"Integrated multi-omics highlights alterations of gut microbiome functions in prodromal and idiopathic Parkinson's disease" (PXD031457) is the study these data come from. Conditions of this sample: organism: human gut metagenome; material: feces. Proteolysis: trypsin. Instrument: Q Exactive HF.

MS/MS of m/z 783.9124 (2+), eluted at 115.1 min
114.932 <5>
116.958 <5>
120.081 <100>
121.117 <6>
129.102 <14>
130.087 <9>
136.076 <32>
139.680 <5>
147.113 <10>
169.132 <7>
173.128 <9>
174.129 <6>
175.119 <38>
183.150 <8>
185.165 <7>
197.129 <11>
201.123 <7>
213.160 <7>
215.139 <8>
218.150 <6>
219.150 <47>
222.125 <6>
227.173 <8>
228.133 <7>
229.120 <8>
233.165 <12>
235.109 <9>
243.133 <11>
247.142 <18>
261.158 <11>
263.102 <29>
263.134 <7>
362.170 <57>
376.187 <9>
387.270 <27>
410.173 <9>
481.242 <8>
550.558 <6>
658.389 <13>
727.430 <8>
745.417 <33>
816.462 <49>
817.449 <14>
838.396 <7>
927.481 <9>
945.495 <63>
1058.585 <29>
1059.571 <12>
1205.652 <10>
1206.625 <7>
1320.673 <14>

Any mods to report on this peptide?
None.

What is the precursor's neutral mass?
With 1.00728 as the proton mass, (m/z − 1.00728) × 2 = 1565.810 Da.

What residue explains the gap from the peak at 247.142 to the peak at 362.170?
The distance between the peaks is 115.028, which fits the residue mass of aspartate (D), 115.027.

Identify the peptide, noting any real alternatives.
VFDFLEASGVDVLR
ID confidence: 0.99

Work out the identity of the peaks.
175.12: y1 +R
387.27: y3 +VL
658.39: y6 +GVD
745.42: y7 +S
816.46: y8 +A
945.50: y9 +E
1058.59: y10 +L
1205.65: y11 +F
1320.67: y12 +D
247.14: b2 +VF
362.17: b3 +D
927.48: y9-H2O
219.15: a2
185.17: internal VL-CO
213.16: internal VL
215.14: internal LE-CO
233.17: internal FL-CO
235.11: internal FD-CO
243.13: internal LE
261.16: internal FL
263.10: internal FD
376.19: internal DFL
410.17: internal FDF
120.08: Imm-F
1059.57: y10 iso1